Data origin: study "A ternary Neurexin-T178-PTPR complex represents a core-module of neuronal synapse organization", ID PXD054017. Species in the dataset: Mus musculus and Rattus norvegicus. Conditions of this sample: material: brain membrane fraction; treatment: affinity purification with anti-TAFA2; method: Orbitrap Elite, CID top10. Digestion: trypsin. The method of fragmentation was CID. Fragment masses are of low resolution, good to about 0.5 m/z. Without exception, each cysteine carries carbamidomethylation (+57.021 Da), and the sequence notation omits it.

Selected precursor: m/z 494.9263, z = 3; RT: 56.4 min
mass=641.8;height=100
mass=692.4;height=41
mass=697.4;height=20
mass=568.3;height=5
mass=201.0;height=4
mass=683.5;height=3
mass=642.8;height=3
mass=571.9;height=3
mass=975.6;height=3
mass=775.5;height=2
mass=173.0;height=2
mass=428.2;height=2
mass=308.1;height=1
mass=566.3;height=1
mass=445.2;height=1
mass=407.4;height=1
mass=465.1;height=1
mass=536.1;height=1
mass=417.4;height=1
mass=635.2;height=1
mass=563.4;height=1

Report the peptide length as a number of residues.
Number of residues: 12.

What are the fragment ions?
y8: 975.6
y9^2+: 568.3
y10^2+: 641.8
y11^2+: 692.4
b2: 201.0
y11-H2O^2+: 683.5

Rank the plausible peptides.
VTFCPDKVEFLK
Assignment confidence: very high
Competing matches: -